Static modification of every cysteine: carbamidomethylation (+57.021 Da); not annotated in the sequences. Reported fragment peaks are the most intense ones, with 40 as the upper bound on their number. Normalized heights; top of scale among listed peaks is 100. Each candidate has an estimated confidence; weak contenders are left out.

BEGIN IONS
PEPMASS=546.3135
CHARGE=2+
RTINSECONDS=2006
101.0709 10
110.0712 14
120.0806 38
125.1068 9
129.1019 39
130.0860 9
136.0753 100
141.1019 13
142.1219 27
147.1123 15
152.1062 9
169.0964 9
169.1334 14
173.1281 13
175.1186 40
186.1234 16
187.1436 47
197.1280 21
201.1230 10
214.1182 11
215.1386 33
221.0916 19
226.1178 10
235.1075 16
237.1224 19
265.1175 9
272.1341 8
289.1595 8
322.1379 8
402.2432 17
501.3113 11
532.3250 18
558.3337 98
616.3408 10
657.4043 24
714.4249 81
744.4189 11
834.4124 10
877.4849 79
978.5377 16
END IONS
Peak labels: y1 +R 175.12, y2 +N 289.16, y3 +L 402.24, y4 +V 501.31, y5 +G 558.33, y6 +V 657.40, y7 +G 714.42, y8 +Y 877.48, y9 +T 978.54, b2 +LT 215.14, y2-NH3 272.13, b2-H2O 197.13, a2 187.14, int GVG 214.12, int YG 221.09, int TY-CO 237.12, int TY 265.12, int TYG 322.14, immonium Y 136.08
Candidates:
1. LTYGVGVLNR - secure
PTMs: none
Elemental formula: C49H82N14O14
Calculated mass: 1090.6135 Da
Precursor mass error: -1.0 ppm
Matched intensity: 67%
Backbone bonds with an ion: 9 of 9
Order not shown by the fragments: none

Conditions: Origin (species): Homo sapiens. Recorded for this sample: run type: fraction series; strain: HCCLM3; material: cells; health: hepatocellular carcinoma; method: Q Exactive, data-dependent LC-MS/MS. Note that fragmentation was by HCD.